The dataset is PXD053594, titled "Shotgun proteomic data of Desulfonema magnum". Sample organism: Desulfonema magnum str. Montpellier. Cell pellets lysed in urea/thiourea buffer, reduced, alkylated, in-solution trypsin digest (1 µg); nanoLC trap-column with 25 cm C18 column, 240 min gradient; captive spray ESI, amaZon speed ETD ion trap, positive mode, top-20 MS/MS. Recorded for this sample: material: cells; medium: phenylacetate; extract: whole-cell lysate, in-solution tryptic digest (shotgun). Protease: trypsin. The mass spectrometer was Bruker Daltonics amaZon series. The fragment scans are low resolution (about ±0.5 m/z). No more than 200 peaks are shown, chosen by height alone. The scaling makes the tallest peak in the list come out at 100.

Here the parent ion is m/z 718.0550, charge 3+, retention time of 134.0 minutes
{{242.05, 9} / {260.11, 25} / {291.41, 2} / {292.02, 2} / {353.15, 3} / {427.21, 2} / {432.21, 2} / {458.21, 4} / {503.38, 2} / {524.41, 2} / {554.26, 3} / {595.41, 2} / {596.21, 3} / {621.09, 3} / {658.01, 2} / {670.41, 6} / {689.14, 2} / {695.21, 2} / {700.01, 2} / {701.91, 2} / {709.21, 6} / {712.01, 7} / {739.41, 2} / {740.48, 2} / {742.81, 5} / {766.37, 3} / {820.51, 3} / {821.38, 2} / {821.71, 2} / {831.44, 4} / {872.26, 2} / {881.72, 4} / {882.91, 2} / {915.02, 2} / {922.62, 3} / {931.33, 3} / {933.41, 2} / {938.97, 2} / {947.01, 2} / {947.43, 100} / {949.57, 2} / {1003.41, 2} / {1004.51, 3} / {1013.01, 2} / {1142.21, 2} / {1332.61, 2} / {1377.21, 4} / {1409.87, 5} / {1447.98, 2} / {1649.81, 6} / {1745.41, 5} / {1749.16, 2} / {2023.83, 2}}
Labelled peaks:
260.11  y2
503.38  y4
353.15  y6++
820.51  y7
933.41  y8
766.37  y13++
881.72  y15++
931.33  y16++
1004.51  y17++
689.14  y18+++
292.02  b3
1332.61  b12
1649.81  b15
947.43  b17++
1003.41  b18++
242.05  y2-H2O
658.01  b12-H2O++
712.01  p-H2O+++
Proposed peptides: {"SGFVTEELKDILDSDKDIK": "confident"}
PTMs: none | Monoisotopic mass: 2151.0947 Da | Share of listed intensity explained: 65% | Backbone bonds with an ion: 11 of 18 | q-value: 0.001 | Protein match: Oxidoreductase domain-containing protein (dnm_073740, A0A975BTD4) | Protein positions: 165-183 | Species: Desulfonema magnum | Precursor neutral mass: 2151.143 Da | Residues whose order the peaks leave open: T5-E6, E7-I11, S14-D15, K16-D17